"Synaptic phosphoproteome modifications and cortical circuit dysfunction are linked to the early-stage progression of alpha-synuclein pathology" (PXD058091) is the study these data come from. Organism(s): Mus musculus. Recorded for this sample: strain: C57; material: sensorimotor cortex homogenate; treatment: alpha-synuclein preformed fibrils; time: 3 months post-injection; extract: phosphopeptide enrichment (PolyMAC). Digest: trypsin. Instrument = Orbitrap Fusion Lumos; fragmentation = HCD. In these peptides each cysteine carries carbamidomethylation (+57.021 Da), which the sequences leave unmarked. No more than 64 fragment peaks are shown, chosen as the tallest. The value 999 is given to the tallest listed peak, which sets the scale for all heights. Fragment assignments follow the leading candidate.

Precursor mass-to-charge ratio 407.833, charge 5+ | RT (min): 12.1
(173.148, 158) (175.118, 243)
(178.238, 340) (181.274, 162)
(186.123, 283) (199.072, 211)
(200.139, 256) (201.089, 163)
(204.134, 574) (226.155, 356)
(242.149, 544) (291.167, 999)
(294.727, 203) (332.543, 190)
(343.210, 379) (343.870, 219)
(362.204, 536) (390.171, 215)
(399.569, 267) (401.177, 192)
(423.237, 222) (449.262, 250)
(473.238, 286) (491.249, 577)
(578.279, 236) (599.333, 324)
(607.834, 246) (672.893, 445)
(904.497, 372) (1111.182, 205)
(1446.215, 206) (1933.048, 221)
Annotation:
| m/z | ion |
|---|---|
| 186.123 | y2-H2O |
| 200.139 | int(AK) |
| 201.089 | int(EA) |
| 204.134 | y2 |
| 226.155 | int(KP) |
| 242.149 | b2 |
| 291.167 | y3 |
| 362.204 | y4 |
| 473.238 | y5-H2O |
| 491.249 | y5 |
| 578.279 | y6 |
| 672.893 | b12 2+ |
Candidate: IQAKPKPKPNQNLSEASGK (confidence 90%)
PTMs: none
Chemical formula: C88H151N27O28
Calculated mass: 2034.1222 Da
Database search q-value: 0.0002
From protein: Synaptopodin (Synpo, Q8CC35)
Observed mass: 2034.129 Da
Order not shown by the fragments: I1-Q2, A3-N12, G18-K19